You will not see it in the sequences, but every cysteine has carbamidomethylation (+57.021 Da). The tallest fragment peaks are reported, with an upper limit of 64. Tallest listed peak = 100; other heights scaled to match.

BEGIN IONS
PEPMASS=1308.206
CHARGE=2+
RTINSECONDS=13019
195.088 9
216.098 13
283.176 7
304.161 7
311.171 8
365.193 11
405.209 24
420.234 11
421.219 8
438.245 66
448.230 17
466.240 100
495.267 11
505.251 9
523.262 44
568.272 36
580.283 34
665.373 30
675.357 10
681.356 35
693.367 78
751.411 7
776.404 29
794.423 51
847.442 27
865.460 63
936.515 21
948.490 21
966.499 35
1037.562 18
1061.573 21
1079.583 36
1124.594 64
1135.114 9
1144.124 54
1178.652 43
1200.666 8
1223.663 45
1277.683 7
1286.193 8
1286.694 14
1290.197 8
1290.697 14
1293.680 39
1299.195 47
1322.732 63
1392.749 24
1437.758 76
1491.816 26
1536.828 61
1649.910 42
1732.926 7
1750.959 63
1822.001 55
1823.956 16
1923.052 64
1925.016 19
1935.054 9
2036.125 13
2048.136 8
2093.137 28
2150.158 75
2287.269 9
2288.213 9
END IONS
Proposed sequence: GGTLHGGLTATLVDVVSTAALLYTER, 99%
Modified residues: none | Elemental formula: C115H191N31O38 | Calculated monoisotopic mass: 2614.3966 Da | Matched intensity: 87% | Backbone bonds with an ion: 20 of 25 | Measured neutral mass: 2614.397 Da | Order not shown by the fragments: G1-T3, A19-L21, E25-R26
Labelled peaks: internal HG 195.088, b_3 216.098, y_2 304.161, b_4-H2O 311.171, internal LHGG 365.193, y_3 405.209, a_5 438.245, b_5-H2O 448.230, b_5 466.240, a_6 495.267, b_6-H2O 505.251, b_6 523.262, y_4 568.272, b_7 580.283, a_8 665.373, b_8-H2O 675.357, y_5 681.356, b_8 693.367, b_9-H2O 776.404, b_9 794.423, b_10-H2O 847.442, b_10 865.460, y_8 936.515, b_11-H2O 948.490, b_11 966.499, y_9 1037.562, b_12-H2O 1061.573, b_12 1079.583, y_10 1124.594, y_22-H2O++ 1135.114, y_22++ 1144.124, b_13 1178.652, y_23++ 1200.666, y_11 1223.663, b_14 1293.680, p-H2O++ 1299.195, y_12 1322.732, b_15 1392.749, y_13 1437.758, b_16 1491.816, y_14 1536.828, y_15 1649.910, b_19-H2O 1732.926, y_18 1923.052, b_21 1935.054, y_19 2036.125, b_22 2048.136, y_20 2093.137, y_21 2150.158

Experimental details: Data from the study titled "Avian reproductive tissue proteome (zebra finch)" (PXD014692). Species sampled: Taeniopygia guttata. Recorded for this sample: run type: fraction series; extract: RIPA buffer protein extract, SDS-PAGE in-gel tryptic digest. Protease used: trypsin. These are HCD spectra acquired on Q Exactive.